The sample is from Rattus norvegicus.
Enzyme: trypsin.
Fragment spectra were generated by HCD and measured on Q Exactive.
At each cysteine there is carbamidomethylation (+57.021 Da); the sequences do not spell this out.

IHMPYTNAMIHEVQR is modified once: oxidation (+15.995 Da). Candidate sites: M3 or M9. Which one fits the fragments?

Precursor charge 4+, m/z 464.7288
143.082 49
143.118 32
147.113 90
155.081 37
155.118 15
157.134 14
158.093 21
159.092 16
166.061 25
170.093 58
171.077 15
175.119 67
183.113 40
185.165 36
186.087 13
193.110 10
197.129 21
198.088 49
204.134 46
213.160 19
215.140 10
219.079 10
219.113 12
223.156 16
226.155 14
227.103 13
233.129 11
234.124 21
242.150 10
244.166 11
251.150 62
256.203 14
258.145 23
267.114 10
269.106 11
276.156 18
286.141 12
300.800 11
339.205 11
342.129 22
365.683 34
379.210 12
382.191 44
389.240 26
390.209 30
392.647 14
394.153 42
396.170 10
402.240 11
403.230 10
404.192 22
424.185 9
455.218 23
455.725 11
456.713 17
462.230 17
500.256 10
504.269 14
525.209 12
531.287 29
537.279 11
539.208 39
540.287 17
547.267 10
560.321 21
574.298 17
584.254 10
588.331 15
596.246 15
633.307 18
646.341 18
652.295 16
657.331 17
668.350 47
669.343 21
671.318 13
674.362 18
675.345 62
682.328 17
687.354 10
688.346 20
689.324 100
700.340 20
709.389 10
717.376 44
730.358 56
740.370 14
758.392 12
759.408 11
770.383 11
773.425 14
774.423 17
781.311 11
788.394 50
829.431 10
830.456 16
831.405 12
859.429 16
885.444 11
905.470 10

Ion(s) b3 at 382.191, y8++ at 500.256 and y11++ at 689.324: match for M9, no match for M3. The position is M9, as in IHMPYTNAM[Oxidation]IHEVQR.

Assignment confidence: confident, 99%
Peak assignments: 689.32 (y11++), 175.12 (y1), 251.15 (b2), 668.35 (y5), 382.19 (b3), 531.29 (y4), 158.09 (y1-NH3), 657.33 (y11-CH4SO++), 223.16 (a2), 455.73 (y7-H2O++), 193.11 (y3-NH3++), 500.26 (y8++)